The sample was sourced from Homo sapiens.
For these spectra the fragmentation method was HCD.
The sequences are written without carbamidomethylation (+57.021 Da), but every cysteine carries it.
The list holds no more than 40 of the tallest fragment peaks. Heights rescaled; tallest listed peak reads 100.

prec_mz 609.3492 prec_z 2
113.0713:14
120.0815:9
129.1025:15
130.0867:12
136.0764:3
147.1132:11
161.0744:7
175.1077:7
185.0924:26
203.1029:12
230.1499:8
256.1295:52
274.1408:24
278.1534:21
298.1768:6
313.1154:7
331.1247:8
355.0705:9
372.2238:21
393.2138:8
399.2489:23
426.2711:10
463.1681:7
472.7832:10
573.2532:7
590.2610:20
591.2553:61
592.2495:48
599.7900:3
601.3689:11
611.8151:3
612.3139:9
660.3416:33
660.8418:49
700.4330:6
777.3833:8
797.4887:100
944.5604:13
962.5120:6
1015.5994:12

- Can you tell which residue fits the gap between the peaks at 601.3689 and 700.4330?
  Observed 99.0641, residue mass 99.0684, matched to valine (V).

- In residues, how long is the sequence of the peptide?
  It has 11 residues.

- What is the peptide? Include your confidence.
  TTAFPVTKPQK
Confidence in the match: secure, 99%

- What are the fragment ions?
  797.4887: y7 | 256.1295: b3-H2O | 185.0924: b2-H2O | 274.1408: b3 | 399.2489: y7^2+ | 372.2238: y3 | 129.1025: y1-H2O | 944.5604: y8 | 203.1029: b2 | 1015.5994: y9 | 130.0867: y1-NH3 | 147.1132: y1 | 601.3689: y5 | 426.2711: internal PVTK | 472.7832: y8^2+ | 120.0815: immonium F | 230.1499: internal TK | 175.1077: a2 | 298.1768: internal PVT | 700.4330: y6